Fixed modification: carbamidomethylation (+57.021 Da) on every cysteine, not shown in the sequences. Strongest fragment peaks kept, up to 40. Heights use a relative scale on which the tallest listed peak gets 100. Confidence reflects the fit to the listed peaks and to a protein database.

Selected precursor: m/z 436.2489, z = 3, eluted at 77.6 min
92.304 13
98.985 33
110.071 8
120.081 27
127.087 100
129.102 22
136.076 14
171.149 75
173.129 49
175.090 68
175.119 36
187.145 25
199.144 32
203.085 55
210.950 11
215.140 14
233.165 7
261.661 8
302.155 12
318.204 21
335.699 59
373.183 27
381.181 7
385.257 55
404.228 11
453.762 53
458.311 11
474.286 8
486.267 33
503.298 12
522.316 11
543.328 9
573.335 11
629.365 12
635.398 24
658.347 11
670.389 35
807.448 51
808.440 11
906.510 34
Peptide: AMVVVGDLHPLR
Confidence in the match: 0.99
Next best: n/a
Mods: none; Elemental formula: C58H99N17O15S; Calculated monoisotopic mass: 1305.7227 Da; Intensity explained: 51%; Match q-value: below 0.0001; Protein: Ribosome biogenesis protein SLX9 homolog (Slx9, P58468)
What each peak is:
internal VV-CO 171.149
a2 175.090
b2 203.085
y3 385.257
y8^2+ 453.762
y7 807.448
y1 175.119
y8 906.510
internal VV 199.144
y5 635.398
y5^2+ 318.204
y9^2+ 503.298
b3 302.155
y7^2+ 404.228
y4 522.316
immonium H 110.071
y4^2+ 261.661

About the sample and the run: The sample comes from Mus musculus. Conditions of this sample: strain: MC38; tumor type: colorectal cancer; extract: membrane-enriched fraction. Proteins were digested with trypsin. The peptide ions were fragmented by HCD; the mass spectrometer was Q Exactive.